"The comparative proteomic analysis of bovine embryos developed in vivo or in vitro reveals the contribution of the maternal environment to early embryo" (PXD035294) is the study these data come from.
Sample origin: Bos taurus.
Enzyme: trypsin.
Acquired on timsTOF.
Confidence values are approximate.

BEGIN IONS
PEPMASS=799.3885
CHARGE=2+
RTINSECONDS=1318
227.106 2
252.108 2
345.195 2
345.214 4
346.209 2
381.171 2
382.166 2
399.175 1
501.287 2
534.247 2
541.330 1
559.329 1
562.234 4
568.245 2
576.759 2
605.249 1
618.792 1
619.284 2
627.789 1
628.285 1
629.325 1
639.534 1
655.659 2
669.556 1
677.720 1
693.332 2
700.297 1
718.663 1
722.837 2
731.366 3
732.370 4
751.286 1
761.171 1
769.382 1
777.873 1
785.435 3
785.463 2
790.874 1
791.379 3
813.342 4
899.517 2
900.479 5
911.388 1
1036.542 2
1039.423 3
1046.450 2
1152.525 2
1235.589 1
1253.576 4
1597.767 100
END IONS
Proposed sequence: HNFYHNPELTPTK, probability 0.99
Mods: none; Elemental formula: C73H104N20O21; Calculated monoisotopic mass: 1596.7685 Da; Precursor mass error: -3.8 ppm; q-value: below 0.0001; Order not shown by the fragments: H1-N2, H5-N6, P7-E8, P11-K13
What each peak is: precursor = 1597.767, b10 = 1253.576, b4 = 562.234, y3 = 345.214, b6 = 813.342, b8 = 1039.423, y7 = 785.435, b9-NH3 2+ = 568.245, y9 = 1036.542, b3-H2O = 381.171, b9 2+ = 576.759, b2 = 252.108, a4 = 534.247, b9 = 1152.525, precursor-NH3 2+ = 790.874, y5-H2O = 541.330, b3 = 399.175